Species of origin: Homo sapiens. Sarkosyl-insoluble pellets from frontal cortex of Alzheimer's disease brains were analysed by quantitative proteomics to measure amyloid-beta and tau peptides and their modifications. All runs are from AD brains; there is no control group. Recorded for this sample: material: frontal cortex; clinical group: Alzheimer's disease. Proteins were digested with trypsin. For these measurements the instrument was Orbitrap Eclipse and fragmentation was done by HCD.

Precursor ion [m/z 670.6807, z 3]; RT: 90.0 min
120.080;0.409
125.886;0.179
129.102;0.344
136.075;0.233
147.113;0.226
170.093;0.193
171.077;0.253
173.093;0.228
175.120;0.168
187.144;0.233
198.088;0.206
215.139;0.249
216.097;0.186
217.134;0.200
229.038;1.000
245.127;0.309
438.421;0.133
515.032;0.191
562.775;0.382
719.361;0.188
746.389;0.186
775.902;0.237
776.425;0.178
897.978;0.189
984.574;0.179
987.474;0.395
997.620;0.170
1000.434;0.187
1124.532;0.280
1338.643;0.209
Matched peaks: {"y1+ +K": 147.11, "y8+": 987.47, "y9+ +H": 1124.53, "y9++": 562.78, "y11+ +TL": 1338.64, "y12++ +V": 719.36, "y13++ +L": 775.90, "y15++ +PF": 897.98, "b2+ +QS": 216.10, "y1-H2O+": 129.10, "b2-H2O+": 198.09, "internal-TL-CO": 187.14, "internal-TL": 215.14, "internal-PF-CO": 217.13, "internal-PF": 245.13, "imm(F)": 120.08, "imm(Y)": 136.08}
Rank 1: QSPFLVTLHYAFQTETK (0.90)
Modified residues: none | Monoisotopic mass: 2009.0258 Da | Mass error: -2.8 ppm | Bonds covered: 7 of 16 | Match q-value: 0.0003 | Source protein: Ribosomal protein S6 kinase alpha-5 (RPS6KA5, O75582) | Species: Homo sapiens | Measured neutral mass: 2009.020 Da